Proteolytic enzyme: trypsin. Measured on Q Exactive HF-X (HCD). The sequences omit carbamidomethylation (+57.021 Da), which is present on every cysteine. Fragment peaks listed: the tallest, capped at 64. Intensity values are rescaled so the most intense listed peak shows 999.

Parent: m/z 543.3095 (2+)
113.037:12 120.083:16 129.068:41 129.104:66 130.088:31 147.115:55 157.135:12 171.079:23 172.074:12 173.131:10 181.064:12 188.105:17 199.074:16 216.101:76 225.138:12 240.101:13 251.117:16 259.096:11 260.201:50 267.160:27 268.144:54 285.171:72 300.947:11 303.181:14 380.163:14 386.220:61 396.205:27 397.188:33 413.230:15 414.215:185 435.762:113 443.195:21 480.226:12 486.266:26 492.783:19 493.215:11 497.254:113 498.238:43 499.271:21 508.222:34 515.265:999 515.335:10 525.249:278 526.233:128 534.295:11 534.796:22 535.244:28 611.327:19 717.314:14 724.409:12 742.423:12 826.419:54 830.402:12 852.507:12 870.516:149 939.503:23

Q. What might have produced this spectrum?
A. TNPERVELK (confidence 0.95)

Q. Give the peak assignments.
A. {"y1-H2O": 129.104, "y1-NH3": 130.088, "y1": 147.115, "a2": 188.105, "b2-NH3": 199.074, "b2": 216.101, "y2": 260.201, "y7++": 435.762, "y8++": 492.783, "int. NPER": 497.254, "p-NH3++": 534.796, "int. PERVE": 611.327, "int. PERVEL": 724.409, "b7": 826.419, "y7-H2O": 852.507, "y7": 870.516, "b8": 939.503}

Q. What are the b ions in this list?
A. b2, b7 and b8.